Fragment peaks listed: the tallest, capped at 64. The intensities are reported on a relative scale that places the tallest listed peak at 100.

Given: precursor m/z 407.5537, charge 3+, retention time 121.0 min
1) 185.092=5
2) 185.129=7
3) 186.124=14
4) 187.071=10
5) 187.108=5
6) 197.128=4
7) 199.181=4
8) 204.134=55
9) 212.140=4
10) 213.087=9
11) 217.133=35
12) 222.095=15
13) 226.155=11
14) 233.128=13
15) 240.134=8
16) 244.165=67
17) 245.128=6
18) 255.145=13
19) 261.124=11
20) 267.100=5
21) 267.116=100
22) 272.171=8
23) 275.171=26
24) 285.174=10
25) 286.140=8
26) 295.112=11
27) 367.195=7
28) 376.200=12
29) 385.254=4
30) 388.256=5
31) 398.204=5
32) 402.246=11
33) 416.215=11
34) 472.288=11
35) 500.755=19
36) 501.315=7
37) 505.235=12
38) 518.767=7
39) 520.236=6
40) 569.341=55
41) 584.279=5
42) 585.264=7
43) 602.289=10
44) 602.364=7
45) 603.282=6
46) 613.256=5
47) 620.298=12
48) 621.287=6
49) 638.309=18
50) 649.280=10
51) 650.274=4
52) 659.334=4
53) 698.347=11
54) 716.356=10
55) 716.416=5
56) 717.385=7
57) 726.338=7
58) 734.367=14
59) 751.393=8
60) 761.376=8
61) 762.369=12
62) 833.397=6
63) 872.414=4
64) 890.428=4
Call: AIGEVLPELAGK with an aluminium ion in place of three protons (+23.958 Da); the site is not settled, highly likely, 90%
Organism: Chlorobaculum tepidum; Observed mass: 1219.639 Da
Ions assigned:
  185.129 b2
  186.124 y2-H2O
  187.108 y2-NH3
  204.134 y2
  275.171 y3
  286.140 int GEV
  367.195 y7-H2O++
  376.200 y7++
  388.256 y4
  518.767 y10++
  620.298 y6-H2O
  621.287 y6-NH3
  638.309 y6
  734.367 y7-NH3
  751.393 y7
  833.397 b8

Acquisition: Sample source (organism): Chlorobaculum tepidum TLS. The sample was digested using trypsin. Fragmentation = HCD.